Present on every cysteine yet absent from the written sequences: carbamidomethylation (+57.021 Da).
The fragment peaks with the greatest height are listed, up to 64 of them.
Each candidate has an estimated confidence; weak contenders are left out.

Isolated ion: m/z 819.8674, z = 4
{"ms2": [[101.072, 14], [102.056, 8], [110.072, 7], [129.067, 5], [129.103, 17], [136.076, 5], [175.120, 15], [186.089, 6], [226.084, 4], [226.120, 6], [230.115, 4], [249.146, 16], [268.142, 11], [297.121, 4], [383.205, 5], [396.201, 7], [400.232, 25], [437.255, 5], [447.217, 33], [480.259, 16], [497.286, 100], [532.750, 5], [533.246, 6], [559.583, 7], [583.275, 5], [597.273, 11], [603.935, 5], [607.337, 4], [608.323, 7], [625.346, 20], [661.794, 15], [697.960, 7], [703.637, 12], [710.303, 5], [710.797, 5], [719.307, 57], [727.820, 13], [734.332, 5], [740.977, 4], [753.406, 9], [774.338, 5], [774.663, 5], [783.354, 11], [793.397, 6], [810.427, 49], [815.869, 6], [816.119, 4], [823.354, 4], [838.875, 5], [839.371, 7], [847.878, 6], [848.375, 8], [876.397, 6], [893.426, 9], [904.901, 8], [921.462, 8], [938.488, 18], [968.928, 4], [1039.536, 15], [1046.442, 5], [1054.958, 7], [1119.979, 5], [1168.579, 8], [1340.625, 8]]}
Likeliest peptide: (-17.03)-QRQPREDGNEEDKENQGDETQGQQPPQR, high
PTMs: cyclisation to pyroglutamate on the N-terminus | Chemical formula: C129H202N46O55 | Calculated mass: 3275.4424 Da | Error: -0.6 ppm | Explained intensity: 82% | From protein: Y-box-binding protein 1 (YBX1, P67809) | Observed mass: 3275.440 Da | Residues the ladder does not order: Q1-R2, P4-D7, G8-N9, G17-D18, P26-Q27
Peak assignments: imm Q = 101.07, imm E = 102.06, y1 = 175.12, int QG = 186.09, int QP = 226.12, int TQ = 230.12, y4(2+) = 249.15, b2 = 268.14, y3-NH3 = 383.21, b3 = 396.20, y3 = 400.23, b7(2+) = 447.22, y4-NH3 = 480.26, y4 = 497.29, b9(2+) = 532.75, b10(2+) = 597.27, y5-NH3 = 608.32, y5 = 625.35, b11(2+) = 661.79, b18(3+) = 703.64, b12-H2O(2+) = 710.30, b12-NH3(2+) = 710.80, b12(2+) = 719.31, y6 = 753.41, b13(2+) = 783.35, y7-NH3 = 793.40, y7 = 810.43, b14-H2O(2+) = 838.88, b14-NH3(2+) = 839.37, b14(2+) = 847.88, b14(2+) isotope = 848.38, b7-NH3 = 876.40, b7 = 893.43, b15(2+) = 904.90, y8-NH3 = 921.46, y8 = 938.49, b16(2+) = 968.93, y9 = 1039.54, b18-NH3(2+) = 1046.44, b18(2+) = 1054.96, y10 = 1168.58, y12 = 1340.63

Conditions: The sample was sourced from Homo sapiens. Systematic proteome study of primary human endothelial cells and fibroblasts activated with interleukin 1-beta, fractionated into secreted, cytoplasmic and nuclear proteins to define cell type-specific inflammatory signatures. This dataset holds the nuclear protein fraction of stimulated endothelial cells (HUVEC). Protease used: trypsin. These are HCD spectra.